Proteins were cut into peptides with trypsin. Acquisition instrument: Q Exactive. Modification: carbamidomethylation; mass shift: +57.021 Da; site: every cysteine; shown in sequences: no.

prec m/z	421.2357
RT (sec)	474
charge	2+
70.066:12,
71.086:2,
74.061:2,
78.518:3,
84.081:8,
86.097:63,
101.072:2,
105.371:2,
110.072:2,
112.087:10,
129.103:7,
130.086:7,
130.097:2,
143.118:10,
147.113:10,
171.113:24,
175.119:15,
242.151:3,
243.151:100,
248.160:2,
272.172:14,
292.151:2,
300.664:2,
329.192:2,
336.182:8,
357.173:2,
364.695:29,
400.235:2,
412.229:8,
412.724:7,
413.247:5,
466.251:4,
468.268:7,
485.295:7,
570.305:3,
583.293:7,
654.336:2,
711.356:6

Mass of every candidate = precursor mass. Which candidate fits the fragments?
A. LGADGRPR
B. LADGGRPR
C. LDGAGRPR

Result: A, LGADGRPR. How many b and y ions match? 11 for A, 7 for B and 7 for C.

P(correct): 0.99
Annotated peaks:
70.07 → immonium P
86.10 → immonium L/I
112.09 → immonium R-NH3
143.12 → a2
171.11 → b2
175.12 → y1
242.15 → b3
243.15 → y4++
272.17 → y2
292.15 → y5-NH3++
300.66 → y5++
336.18 → y6++
357.17 → b4
364.70 → y7++
412.23 → precursor-H2O++
412.72 → precursor-NH3++
468.27 → y4-NH3
485.30 → y4
570.31 → b6
583.29 → y5-NH3
654.34 → y6-NH3
711.36 → y7-NH3